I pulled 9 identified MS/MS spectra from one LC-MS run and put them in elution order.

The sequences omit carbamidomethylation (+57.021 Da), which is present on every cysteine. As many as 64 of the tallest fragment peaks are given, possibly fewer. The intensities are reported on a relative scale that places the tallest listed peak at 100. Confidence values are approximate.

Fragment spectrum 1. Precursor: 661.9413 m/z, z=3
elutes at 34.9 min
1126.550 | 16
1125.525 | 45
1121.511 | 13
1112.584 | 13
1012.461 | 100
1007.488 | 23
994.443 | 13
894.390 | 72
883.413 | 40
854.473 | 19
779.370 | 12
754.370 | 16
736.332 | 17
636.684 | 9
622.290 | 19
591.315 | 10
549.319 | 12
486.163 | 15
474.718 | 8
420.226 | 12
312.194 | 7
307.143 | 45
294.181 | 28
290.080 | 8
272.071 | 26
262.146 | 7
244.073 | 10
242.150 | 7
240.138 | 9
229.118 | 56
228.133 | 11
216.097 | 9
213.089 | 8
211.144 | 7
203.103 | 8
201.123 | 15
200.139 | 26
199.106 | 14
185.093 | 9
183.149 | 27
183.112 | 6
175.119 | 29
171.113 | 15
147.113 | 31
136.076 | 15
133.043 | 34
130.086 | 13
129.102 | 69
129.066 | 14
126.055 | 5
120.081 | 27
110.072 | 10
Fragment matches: 147.11 y1, 307.14 y2, 420.23 y3, 622.29 y5, 736.33 y6, 290.08 b2, 129.10 y1-H2O, 130.09 y1-NH3, 272.07 b2-H2O, 486.16 b4-H2O, 133.04 C(cam) immonium
Sequences that fit: {"ECVDVNECELNSDICK": "fairly confident"}
Calculated monoisotopic mass: 1982.8020 Da
Precursor mass error: +0.0 ppm
Bond coverage: 6 of 15
From protein: Fibrillin-2 (LOC100577456, A0A7M7MRJ5)
Location: 914-929
Residues whose order the peaks leave open: E1-C2, V3-L10, S12-D13

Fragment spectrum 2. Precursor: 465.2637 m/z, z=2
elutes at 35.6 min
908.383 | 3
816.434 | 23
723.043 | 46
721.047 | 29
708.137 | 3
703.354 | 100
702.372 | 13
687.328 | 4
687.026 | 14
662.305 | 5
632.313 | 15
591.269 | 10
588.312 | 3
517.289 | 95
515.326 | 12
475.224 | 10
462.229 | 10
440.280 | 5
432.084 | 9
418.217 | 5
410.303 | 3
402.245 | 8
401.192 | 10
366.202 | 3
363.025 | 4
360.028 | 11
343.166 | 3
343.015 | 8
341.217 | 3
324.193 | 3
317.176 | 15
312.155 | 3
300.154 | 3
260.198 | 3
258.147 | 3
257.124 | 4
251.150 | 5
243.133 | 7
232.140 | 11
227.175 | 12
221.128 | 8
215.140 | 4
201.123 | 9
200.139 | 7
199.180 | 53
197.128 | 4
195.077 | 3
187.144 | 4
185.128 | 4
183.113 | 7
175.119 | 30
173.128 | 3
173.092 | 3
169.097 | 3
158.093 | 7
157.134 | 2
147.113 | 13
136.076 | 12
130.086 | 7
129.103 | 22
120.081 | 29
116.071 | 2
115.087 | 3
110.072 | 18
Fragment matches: 175.12 y1, 418.22 y3, 517.29 y4, 632.31 y5, 703.35 y6, 816.43 y7, 227.18 b2, 158.09 y1-NH3, 401.19 y3-NH3, 199.18 a2, 157.13 internal-IA-CO, 185.13 internal-IA, 300.15 internal-IAD
Sequences that fit: {"IIADVGWR": "confident"}
Calculated monoisotopic mass: 928.5131 Da
Precursor mass error: -0.2 ppm
Bond coverage: 6 of 7
From protein: Prostaglandin reductase 1 (411378, A0A7M7TF77)
Location: 85-92
Residues whose order the peaks leave open: G6-W7

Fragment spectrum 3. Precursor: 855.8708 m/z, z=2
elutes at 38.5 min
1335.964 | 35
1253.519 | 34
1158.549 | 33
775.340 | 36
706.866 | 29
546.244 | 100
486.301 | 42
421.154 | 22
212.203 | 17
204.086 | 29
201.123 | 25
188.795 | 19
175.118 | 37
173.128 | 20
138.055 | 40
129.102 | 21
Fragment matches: 175.12 y1, 546.24 y5, 201.12 b2, 173.13 a2, 421.15 internal-PCY
Sequences that fit: {"SIPCYWETQPGGCR": "fairly confident"}
Calculated monoisotopic mass: 1709.7290 Da
Precursor mass error: -1.1 ppm
Bond coverage: 3 of 13
From protein: Zinc finger CCCH domain-containing protein 11A (LOC551279, A0A7M7GRJ3)
Location: 142-155
Residues whose order the peaks leave open: S1-I2, P3-Q9, P10-C13

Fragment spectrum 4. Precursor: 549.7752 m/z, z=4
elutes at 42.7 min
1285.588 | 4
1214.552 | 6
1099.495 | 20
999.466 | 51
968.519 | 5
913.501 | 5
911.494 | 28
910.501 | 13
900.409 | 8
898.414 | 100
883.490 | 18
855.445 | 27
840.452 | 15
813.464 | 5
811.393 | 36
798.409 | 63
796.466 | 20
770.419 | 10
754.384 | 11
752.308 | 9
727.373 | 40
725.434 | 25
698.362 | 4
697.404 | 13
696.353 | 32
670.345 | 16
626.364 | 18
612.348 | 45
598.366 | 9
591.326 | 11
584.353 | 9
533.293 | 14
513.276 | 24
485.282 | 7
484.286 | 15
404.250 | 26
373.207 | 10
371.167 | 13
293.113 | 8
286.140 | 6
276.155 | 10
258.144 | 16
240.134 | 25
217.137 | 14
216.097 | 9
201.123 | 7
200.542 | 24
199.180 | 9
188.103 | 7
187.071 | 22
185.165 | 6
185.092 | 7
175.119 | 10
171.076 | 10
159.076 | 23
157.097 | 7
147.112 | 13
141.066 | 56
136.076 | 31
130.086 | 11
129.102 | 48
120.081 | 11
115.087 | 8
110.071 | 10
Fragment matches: 147.11 y1, 276.16 y2, 404.25 y3, 533.29 y4, 696.35 y5, 898.41 y7, 999.47 y8, 1214.55 y10, 1285.59 y11, 187.07 b2, 286.14 b3, 670.35 b6, 798.41 b7, 911.49 b8, 129.10 y1-H2O, 130.09 y1-NH3, 159.08 a2, 258.14 a3, 770.42 a7, 188.10 internal-NT-CO, 216.10 internal-NT, 293.11 internal-YE, 484.29 internal-DVIR, 513.28 internal-IRDQ, 136.08 Y immonium
Sequences that fit: {"ADVIRDQIANTTSDYEKEK": "confident"}
Calculated monoisotopic mass: 2195.0706 Da
Precursor mass error: +0.5 ppm
Bond coverage: 13 of 18
From protein: Heat shock protein 60A (409384, A0A7M7R753)
Location: 366-384
Residues whose order the peaks leave open: A1-D2, I4-D6, N10-T11, S13-D14

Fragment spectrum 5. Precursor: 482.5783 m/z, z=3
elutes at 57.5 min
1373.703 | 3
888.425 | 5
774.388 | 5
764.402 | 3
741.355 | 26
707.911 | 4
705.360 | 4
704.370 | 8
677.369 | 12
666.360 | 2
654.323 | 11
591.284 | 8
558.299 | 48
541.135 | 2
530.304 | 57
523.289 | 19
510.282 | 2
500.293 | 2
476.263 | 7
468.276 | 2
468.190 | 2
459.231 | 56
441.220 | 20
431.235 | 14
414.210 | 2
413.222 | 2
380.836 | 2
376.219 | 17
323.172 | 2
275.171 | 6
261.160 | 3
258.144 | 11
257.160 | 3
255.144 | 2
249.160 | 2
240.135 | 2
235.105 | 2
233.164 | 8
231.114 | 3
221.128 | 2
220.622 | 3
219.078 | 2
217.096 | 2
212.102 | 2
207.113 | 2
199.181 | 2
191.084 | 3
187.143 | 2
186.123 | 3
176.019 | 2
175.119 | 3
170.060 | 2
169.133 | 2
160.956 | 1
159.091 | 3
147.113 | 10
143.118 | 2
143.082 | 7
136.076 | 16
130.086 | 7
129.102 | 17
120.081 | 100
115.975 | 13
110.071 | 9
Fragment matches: 147.11 y1, 275.17 y2, 376.22 y3, 523.29 y4, 654.32 y5, 741.36 y6, 888.43 y7, 459.23 b5, 558.30 b6, 705.36 b7, 129.10 y1-H2O, 130.09 y1-NH3, 257.16 y2-H2O, 258.14 y2-NH3, 441.22 b5-H2O, 774.39 b8-H2O, 431.24 a5, 530.30 a6, 677.37 a7, 191.08 internal-SM-CO, 207.11 internal-FS-CO, 217.10 internal-FS-H2O, 219.08 internal-SM, 235.11 internal-FS, 120.08 F immonium
Sequences that fit: {"RAGSSVFSMFTQK": "confident"}
Calculated monoisotopic mass: 1444.7133 Da
Precursor mass error: -0.1 ppm
Bond coverage: 8 of 12
From protein: Myosin regulatory light chain 2 (LOC409881, A0A7M7GSU9)
Location: 58-70
Residues whose order the peaks leave open: R1-S5

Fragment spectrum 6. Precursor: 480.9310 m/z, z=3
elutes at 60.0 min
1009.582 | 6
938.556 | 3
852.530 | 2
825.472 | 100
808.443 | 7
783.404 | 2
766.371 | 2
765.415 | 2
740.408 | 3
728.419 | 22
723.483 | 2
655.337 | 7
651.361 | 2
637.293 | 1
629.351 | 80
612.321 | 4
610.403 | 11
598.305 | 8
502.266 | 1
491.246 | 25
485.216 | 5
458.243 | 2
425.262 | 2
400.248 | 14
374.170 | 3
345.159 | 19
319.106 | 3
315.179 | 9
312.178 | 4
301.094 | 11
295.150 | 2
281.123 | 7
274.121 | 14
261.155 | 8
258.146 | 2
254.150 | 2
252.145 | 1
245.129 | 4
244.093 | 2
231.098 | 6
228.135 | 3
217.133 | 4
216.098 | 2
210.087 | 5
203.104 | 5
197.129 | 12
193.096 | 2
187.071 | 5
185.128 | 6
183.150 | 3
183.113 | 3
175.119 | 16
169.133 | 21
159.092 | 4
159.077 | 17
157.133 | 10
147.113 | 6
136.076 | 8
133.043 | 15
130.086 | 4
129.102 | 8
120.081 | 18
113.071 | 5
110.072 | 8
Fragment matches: 175.12 y1, 312.18 y2, 425.26 y3, 629.35 y5, 315.18 y5++, 728.42 y6, 825.47 y7, 938.56 y8, 159.08 b2, 319.11 b3, 295.15 y2-NH3, 612.32 y5-NH3, 808.44 y7-NH3, 301.09 b3-H2O, 485.22 b5-H2O, 598.31 b6-H2O, 157.13 internal-IA-CO, 169.13 internal-PV-CO, 185.13 internal-IA, 197.13 internal-PV, 274.12 internal-CI, 345.16 internal-CIA, 458.24 internal-CIAI, 651.36 internal-PVFGLH, 110.07 H immonium, 120.08 F immonium, 133.04 C(cam) immonium
Sequences that fit: {"GTCIAIPVFGLHR": "confident"}
Calculated monoisotopic mass: 1439.7707 Da
Precursor mass error: +0.3 ppm
Bond coverage: 9 of 12
From protein: Cytochrome P450 6k1 (552418, A0A7M7R984)
Location: 406-418
Residues whose order the peaks leave open: G1-T2, I4-A5, F9-G10

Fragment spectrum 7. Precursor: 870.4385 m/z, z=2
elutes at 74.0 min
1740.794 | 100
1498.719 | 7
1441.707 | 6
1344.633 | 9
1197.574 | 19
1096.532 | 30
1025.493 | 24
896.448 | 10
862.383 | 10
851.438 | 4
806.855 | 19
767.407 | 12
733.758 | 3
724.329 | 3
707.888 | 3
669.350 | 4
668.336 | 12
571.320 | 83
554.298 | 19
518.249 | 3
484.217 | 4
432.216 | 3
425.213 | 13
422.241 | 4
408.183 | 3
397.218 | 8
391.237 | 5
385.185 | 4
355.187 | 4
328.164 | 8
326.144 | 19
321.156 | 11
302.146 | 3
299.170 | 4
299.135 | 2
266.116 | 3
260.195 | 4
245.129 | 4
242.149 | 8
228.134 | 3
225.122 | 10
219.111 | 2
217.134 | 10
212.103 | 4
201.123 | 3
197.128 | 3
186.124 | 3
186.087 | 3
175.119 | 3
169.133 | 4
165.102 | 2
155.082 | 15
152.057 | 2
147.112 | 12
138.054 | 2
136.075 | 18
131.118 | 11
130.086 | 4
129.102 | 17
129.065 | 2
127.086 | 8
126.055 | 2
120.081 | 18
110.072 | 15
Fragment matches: 147.11 y1, 260.20 y2, 391.24 y3, 554.30 y4, 668.34 y5, 767.41 y6, 896.45 y7, 1025.49 y8, 1096.53 y9, 1197.57 y10, 1344.63 y11, 1441.71 y12, 1498.72 y13, 242.15 b2, 299.17 b3, 129.10 y1-H2O, 130.09 y1-NH3, 225.12 b2-NH3, 302.15 internal-GPF, 120.08 F immonium, 136.08 Y immonium
Sequences that fit: {"LQGPFTAEEVNYMLK": "confident"}
Calculated monoisotopic mass: 1738.8600 Da
Precursor mass error: +1.4 ppm
Bond coverage: 13 of 14
Residues whose order the peaks leave open: L1-Q2

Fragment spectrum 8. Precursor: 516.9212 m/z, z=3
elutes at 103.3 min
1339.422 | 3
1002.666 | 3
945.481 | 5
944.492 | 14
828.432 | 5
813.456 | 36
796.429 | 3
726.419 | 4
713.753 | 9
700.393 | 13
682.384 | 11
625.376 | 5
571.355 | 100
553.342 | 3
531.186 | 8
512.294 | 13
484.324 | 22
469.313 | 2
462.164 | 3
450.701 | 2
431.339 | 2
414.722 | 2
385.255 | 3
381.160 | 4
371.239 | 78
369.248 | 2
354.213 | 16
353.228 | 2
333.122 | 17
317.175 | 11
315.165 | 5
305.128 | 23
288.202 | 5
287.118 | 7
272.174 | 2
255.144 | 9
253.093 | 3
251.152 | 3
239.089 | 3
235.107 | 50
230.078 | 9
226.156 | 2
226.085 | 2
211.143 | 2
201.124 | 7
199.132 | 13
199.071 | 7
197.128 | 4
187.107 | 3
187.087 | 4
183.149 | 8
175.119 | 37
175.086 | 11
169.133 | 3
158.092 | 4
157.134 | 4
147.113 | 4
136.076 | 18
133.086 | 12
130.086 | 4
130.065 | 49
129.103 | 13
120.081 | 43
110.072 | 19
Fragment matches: 175.12 y1, 288.20 y2, 512.29 y4, 625.38 y5, 726.42 y6, 813.46 y7, 944.49 y8, 158.09 y1-NH3, 796.43 y7-NH3, 235.11 a2, 230.08 internal-GGD, 110.07 H immonium, 120.08 F immonium
Sequences that fit: {"DFGGDIMSTISHLR": "confident"}
Calculated monoisotopic mass: 1547.7402 Da
Precursor mass error: +1.0 ppm
Bond coverage: 7 of 13
From protein: Fasciclin-1 isoform X1 (LOC411344, A0A7M7MN03)
Location: 354-367
Residues whose order the peaks leave open: D1-I6, S11-H12

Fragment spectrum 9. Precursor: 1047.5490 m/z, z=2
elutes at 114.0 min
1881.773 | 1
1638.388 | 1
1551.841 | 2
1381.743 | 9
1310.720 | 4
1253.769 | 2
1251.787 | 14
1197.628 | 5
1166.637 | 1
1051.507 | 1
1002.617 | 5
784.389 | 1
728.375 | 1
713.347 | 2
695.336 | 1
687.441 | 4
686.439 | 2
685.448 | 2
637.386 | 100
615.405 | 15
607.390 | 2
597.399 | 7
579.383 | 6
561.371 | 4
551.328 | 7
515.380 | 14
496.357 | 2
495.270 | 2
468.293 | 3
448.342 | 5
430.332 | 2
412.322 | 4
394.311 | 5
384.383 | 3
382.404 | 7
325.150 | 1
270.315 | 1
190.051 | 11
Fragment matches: 468.29 y4, 728.38 y6, 1197.63 y10, 1310.72 y11, 1381.74 y12, 1551.84 y14, 713.35 b8, 784.39 b9, 695.34 b8-H2O
Sequences that fit: {"APGSTEGIAIIENIMEHIAK": "fairly confident"}
Calculated monoisotopic mass: 2093.0827 Da
Precursor mass error: +0.4 ppm
Bond coverage: 6 of 19
From protein: Indole-3-acetaldehyde oxidase (LOC724933, A0A7M7IGD2)
Location: 889-908
Residues whose order the peaks leave open: A1-E6, G7-I8, I11-I14, M15-E16, H17-K20

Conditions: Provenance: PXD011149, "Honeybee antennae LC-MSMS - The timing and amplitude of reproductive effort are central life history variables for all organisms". Organism of origin: Apis mellifera. Proteolysis was carried out with trypsin. Measured on Q Exactive.